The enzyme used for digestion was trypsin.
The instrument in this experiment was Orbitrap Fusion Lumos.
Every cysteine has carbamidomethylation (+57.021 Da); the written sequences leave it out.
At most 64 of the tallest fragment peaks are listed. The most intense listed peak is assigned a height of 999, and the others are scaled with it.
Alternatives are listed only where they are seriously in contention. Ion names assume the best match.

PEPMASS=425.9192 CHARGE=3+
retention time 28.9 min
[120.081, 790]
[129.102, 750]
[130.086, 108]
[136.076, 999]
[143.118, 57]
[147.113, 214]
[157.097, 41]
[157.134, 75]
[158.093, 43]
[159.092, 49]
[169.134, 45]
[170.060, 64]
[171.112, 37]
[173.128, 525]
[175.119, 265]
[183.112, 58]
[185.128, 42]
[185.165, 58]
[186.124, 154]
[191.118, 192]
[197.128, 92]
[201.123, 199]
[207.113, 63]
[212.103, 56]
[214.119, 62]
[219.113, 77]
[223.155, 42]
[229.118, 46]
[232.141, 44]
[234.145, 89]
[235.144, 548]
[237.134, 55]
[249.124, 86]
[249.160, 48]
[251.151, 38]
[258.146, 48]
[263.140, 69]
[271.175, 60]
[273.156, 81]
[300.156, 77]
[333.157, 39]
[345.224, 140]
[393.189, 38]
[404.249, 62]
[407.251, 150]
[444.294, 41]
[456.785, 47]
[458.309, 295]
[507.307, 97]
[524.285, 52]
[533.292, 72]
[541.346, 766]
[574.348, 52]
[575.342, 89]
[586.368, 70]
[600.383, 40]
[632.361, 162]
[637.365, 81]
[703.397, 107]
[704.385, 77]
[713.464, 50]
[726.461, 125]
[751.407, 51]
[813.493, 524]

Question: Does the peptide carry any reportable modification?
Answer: No modifications to list.

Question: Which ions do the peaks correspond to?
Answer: 136.08 Imm-Y, 541.35 y5, 235.14 a2, 173.13 int. VT-CO, 813.49 y8, 175.12 y1, 201.12 int. VT, 186.12 int. GK, 407.25 y8²⁺, 345.22 y3, 726.46 y7, 507.31 y10²⁺, 197.13 int. PV, 273.16 int. SGK, 263.14 b2, 271.18 y5²⁺, 183.11 int. VT-H2O, 143.12 int. LG-CO, 456.79 y9²⁺, 169.13 int. PV-CO, 232.14 y2, 158.09 y1-NH3, 444.29 y4, 171.11 int. LG

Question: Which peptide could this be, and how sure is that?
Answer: YVTVSGKPVLGR [99%]

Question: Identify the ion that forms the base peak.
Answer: Ion Imm-Y is the peak at m/z 136.076: the immonium ion of tyrosine.